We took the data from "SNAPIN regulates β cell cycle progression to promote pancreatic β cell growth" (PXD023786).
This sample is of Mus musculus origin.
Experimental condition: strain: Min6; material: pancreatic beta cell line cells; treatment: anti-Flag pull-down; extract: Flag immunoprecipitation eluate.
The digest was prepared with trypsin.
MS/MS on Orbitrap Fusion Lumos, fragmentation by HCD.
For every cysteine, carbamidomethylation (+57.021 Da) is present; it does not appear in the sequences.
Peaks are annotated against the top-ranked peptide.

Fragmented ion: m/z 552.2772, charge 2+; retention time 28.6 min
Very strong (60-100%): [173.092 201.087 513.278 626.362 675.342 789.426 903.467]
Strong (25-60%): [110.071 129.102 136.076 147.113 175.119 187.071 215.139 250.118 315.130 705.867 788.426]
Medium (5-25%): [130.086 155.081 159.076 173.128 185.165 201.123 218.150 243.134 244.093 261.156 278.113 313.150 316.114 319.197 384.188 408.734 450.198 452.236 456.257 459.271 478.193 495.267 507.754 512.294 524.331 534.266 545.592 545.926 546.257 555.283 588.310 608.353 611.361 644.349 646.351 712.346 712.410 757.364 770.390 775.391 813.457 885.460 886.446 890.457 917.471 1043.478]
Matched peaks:
ion	m/z
Imm-H	110.071
y1-H2O	129.102
y1-NH3	130.086
Imm-Y	136.076
y1	147.113
a2	173.092
b2	201.087
y2-NH3	201.123
y2	218.150
int. EN	244.093
int. NY-CO	250.118
int. NY	278.113
b3	315.130
y3	319.197
a4	450.198
y8^2+	452.236
y4	456.257
b4	478.193
y5-H2O	495.267
y9-H2O^2+	507.754
y5	513.278
y6-H2O	608.353
y6	626.362
y7	789.426
y8-H2O	885.460
y8-NH3	886.446
y8	903.467
Putative peptide: AENYLGHTAK (almost certain)
Mods: none; Formula: C48H74N14O16; Precursor mass error: -0.8 ppm; Explained intensity: 58%; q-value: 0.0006; Source protein: Stress-70 protein, mitochondrial (Hspa9, P38647); Taxon: Mus musculus; Specificity: one end was not made by the enzyme